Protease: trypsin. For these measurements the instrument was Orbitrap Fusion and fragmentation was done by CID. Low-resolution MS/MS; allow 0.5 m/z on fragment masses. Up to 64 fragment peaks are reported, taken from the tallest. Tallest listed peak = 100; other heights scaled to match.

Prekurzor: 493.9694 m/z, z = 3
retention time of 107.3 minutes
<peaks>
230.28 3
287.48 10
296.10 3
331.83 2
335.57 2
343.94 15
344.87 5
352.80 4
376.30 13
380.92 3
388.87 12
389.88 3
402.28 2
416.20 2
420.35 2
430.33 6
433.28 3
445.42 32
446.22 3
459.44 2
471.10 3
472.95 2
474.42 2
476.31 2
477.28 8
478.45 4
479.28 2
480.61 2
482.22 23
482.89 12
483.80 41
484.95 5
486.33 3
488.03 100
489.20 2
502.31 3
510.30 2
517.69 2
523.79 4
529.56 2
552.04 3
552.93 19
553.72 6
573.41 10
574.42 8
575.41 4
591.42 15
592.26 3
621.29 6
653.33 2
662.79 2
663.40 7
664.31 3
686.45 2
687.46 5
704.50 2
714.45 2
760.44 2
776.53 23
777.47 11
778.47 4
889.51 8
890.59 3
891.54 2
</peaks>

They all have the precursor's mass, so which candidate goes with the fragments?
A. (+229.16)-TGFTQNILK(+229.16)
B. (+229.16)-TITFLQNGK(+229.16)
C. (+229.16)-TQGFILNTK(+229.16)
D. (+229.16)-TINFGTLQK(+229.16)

C, sequence (+229.16)-TQGFILNTK(+229.16). Ion matches (b and y): 4 for A, 3 for B, 12 for C and 2 for D.

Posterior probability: 0.99
Fragment ions:
| m/z | ion |
|---|---|
| 343.94 | y4-H2O++ |
| 352.80 | y4++ |
| 376.30 | y1 |
| 388.87 | b5++ |
| 445.42 | b6++ |
| 477.28 | y2 |
| 482.89 | y6++ |
| 488.03 | parent-H2O+++ |
| 552.93 | b8++ |
| 573.41 | y3-H2O |
| 591.42 | y3 |
| 592.26 | y3 M+1 |
| 663.40 | b4 |
| 664.31 | b4 M+1 |
| 686.45 | y4-H2O |
| 687.46 | y4-NH3 |
| 704.50 | y4 |
| 776.53 | b5 |
| 777.47 | b5 M+1 |
| 889.51 | b6 |
| 890.59 | b6 M+1 |